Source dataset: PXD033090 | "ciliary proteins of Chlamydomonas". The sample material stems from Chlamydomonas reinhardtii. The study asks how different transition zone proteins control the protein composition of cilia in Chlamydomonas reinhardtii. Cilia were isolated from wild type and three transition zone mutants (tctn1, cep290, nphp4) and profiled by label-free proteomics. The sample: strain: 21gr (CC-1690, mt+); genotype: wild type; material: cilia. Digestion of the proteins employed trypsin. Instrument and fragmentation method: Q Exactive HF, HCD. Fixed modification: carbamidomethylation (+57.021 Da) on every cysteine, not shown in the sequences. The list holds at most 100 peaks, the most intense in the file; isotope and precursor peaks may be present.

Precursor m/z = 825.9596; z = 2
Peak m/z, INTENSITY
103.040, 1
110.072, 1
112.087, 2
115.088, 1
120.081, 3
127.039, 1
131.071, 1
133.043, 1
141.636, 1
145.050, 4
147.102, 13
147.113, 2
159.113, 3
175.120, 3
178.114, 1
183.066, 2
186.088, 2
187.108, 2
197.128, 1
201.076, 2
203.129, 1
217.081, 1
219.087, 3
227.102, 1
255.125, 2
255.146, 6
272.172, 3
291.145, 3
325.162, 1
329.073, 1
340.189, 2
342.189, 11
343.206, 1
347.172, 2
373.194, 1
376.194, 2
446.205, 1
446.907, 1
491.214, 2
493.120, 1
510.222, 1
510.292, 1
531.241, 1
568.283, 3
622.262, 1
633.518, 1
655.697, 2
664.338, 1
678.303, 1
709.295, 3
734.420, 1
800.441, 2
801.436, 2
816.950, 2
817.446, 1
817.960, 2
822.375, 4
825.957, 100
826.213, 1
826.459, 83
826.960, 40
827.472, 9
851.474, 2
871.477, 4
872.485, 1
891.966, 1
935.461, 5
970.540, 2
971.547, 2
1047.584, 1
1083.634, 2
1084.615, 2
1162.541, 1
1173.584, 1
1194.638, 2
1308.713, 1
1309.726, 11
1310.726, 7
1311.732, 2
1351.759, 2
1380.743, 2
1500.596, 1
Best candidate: ANRPELVAPVFNAPR
Est. probability: 99%
Mods: none | Elemental formula: C74H119N23O20 | Theoretical neutral mass: 1649.9002 Da | Bond coverage: 10 of 14
Marked peaks: 112.087 immonium R-NH3; 120.081 immonium F; 175.120 y1; 186.088 b2; 255.146 y2-NH3; 272.172 y2; 325.162 b3-NH3; 340.189 int. PEL; 342.189 b3; 343.206 y3; 510.292 int. PELVA; 568.283 b5; 664.338 b6-NH3; 800.441 y7; 816.950 prec-H2O²⁺; 817.446 prec-H2O²⁺ isotope; 825.957 prec²⁺; 826.459 prec²⁺ isotope; 826.960 prec²⁺ 2nd isotope; 851.474 b8; 871.477 y8; 872.485 y8 isotope; 970.540 y9; 971.547 y9 isotope; 1047.584 b10; 1083.634 y10; 1308.713 b12; 1309.726 y12; 1310.726 y12 isotope; 1311.732 y12 2nd isotope